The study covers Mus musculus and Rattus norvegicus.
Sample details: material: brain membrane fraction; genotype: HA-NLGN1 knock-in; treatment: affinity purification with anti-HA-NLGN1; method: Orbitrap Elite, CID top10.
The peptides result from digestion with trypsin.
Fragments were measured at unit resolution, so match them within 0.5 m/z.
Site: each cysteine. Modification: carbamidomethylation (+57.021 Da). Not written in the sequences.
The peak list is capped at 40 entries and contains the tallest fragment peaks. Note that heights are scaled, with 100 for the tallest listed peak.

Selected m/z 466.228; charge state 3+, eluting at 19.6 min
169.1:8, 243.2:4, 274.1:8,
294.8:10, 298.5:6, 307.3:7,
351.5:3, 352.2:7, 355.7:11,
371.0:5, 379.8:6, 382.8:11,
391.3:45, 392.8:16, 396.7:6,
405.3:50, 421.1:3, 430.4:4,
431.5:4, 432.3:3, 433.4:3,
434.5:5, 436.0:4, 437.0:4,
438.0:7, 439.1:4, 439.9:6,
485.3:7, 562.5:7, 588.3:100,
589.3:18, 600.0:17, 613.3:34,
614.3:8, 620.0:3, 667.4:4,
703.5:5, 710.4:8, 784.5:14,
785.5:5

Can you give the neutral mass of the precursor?
The value is 1395.662 Da, the product of (m/z − 1.00728) and 3.

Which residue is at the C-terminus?
The residue is lysine (K).

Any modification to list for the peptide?
No modification to report.

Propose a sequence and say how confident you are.
1. TGDPNQPVPQDTK (0.99)

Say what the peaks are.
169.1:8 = ?, 243.2:4 = ?, 274.1:8 = b(3),
294.8:10 = y(5)++, 298.5:6 = ?, 307.3:7 = b(6)++,
351.5:3 = ?, 352.2:7 = ?, 355.7:11 = b(7)++,
371.0:5 = ?, 379.8:6 = ?, 382.8:11 = ?,
391.3:45 = ?, 392.8:16 = y(7)++, 396.7:6 = ?,
405.3:50 = b(8)++, 421.1:3 = ?, 430.4:4 = ?,
431.5:4 = ?, 432.3:3 = ?, 433.4:3 = ?,
434.5:5 = ?, 436.0:4 = ?, 437.0:4 = ?,
438.0:7 = ?, 439.1:4 = ?, 439.9:6 = ?,
485.3:7 = b(5), 562.5:7 = y(10)++, 588.3:100 = y(5),
589.3:18 = y(5) M+1, 600.0:17 = ?, 613.3:34 = b(6),
614.3:8 = b(6) M+1, 620.0:3 = y(11)++, 667.4:4 = ?,
703.5:5 = ?, 710.4:8 = b(7), 784.5:14 = y(7),
785.5:5 = y(7) M+1